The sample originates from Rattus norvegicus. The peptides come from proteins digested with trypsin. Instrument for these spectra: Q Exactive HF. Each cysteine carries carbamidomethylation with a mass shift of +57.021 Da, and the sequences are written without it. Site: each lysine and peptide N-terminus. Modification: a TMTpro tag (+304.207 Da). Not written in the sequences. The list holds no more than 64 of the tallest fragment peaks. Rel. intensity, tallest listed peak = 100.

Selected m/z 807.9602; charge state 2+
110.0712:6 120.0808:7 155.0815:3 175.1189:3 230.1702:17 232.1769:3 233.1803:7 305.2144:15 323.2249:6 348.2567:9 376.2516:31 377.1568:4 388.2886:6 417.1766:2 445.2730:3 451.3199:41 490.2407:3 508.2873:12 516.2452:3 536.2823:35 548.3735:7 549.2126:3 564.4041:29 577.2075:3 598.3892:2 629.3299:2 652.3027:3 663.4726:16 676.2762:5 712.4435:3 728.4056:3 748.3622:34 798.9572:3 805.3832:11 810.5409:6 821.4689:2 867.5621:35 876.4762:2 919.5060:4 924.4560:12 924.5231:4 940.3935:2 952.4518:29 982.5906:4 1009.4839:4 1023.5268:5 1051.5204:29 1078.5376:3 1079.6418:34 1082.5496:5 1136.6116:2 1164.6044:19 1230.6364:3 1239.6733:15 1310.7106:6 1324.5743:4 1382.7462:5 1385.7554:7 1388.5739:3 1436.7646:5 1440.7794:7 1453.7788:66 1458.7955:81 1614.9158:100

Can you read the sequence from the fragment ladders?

For the precursor at m/z 807.9602 in charge state 2+, the neutral mass is 1613.906 Da.

The y series goes from the C-terminus, and its starting value is water plus a proton (19.018):
y1 451.3199: +432.3021 = K(+304.21)
y2 564.4041: +113.0842 = L/I
y3 663.4726: +99.0685 = V
y4 810.5409: +147.0683 = F
y5 867.5621: +57.0212 = G
y6 982.5906: +115.0285 = D
y7 1079.6418: +97.0512 = P
y8 1239.6733: +160.0315 = C(+57.02)
Interval from the last y ion to the full peptide (MH+): 375.24 = A with the terminal +304.21

The b series is read from the N-terminus and starts from a proton (1.007):
b1 376.2516: +375.2443 = A with the terminal +304.21
b2 536.2823: +160.0307 = C(+57.02)
b4 748.3622: +212.0799 = a gap that fits D + P (order open)
b5 805.3832: +57.0210 = G
b6 952.4518: +147.0686 = F
b7 1051.5204: +99.0686 = V
b8 1164.6044: +113.0840 = L/I
Taking water and the last b ion from MH+ leaves 432.30 = K(+304.21)

matched_peptide = ACPDGFVLK; calculated_mass = 1613.910 Da. Telling L from I takes more than these masses.

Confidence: 99%
Fragment assignments: 451.32 [y1], 564.40 [y2], 663.47 [y3], 810.54 [y4], 867.56 [y5], 982.59 [y6], 1079.64 [y7], 1239.67 [y8], 376.25 [b1], 536.28 [b2], 748.36 [b4], 805.38 [b5], 952.45 [b6], 1051.52 [b7], 1164.60 [b8], 348.26 [a1], 508.29 [a2], 924.46 [a6], 1023.53 [a7], 1136.61 [a8], 798.96 [p-H2O^2+], 1614.92 [p], 417.18 [internal-PDGF], 516.25 [internal-PDGFV], 629.33 [internal-PDGFVL], 120.08 [imm(F)], 305.21 [cleaved tag]